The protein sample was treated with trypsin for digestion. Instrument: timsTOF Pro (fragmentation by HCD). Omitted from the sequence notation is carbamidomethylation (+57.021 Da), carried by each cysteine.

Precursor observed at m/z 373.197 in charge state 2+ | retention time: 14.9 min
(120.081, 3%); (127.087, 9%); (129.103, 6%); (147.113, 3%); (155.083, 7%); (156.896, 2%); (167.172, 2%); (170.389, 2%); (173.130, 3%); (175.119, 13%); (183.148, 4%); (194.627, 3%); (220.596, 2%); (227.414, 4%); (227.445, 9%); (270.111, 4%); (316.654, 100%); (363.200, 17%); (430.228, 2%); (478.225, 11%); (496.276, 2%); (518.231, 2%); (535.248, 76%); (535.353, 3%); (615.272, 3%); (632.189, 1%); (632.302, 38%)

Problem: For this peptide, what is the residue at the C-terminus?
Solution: Residue: arginine (R).

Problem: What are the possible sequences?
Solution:
1. LPGDSTR	high, 99%

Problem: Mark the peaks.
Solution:
127.087  internal PG-CO
155.083  internal PG
175.119  y1
183.148  a2
270.111  internal PGD
316.654  y6^2
363.200  y3
478.225  y4
535.248  y5
615.272  y6-NH3
632.302  y6

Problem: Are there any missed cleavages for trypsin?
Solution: No missed cleavages.

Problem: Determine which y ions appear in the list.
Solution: y1, y3, y4, y5 and y6.

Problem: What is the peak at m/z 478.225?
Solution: m/z 478.225 represents y4, namely the last 4 residues (DSTR), charge 1+.